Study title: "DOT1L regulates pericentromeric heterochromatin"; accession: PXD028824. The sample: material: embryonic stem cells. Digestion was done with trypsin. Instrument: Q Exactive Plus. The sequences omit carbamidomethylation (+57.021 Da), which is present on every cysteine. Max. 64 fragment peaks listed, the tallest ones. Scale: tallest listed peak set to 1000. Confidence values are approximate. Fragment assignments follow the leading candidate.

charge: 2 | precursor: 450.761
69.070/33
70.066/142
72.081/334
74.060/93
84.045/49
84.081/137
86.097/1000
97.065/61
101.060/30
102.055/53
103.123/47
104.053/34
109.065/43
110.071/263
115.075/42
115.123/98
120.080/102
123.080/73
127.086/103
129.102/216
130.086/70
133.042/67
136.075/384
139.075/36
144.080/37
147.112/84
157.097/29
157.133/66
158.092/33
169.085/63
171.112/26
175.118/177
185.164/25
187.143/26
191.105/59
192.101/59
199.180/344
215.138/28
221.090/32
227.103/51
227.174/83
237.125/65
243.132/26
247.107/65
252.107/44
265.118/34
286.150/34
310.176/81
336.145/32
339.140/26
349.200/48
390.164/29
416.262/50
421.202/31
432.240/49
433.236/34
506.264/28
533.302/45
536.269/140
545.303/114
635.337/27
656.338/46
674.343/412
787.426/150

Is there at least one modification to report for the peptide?
Nope.

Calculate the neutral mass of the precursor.
The neutral mass is 899.507 Da, from (m/z − 1.00728) × 2.

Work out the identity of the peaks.
175.12 (y1 +R) | 416.26 (y3 +LQ) | 545.30 (y4 +E) | 674.34 (y5 +E) | 787.43 (y6 +L) | 227.17 (b2 +LL) | 158.09 (y1-17) | 286.15 (y2-17) | 656.34 (y5-18) | 199.18 (a2) | 84.05 (immonium E-18) | 86.10 (immonium L/I) | 102.06 (immonium E)

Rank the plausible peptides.
LLEELQR, probability 0.95

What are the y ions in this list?
y1, y3, y4, y5 and y6.

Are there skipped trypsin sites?
None present.

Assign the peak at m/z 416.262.
It is y3 at m/z 416.262: the last 3 residues (LQR), charge 1+.

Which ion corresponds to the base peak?
The signal at m/z 86.097 is annotated immonium L/I: the immonium ion of leucine or isoleucine.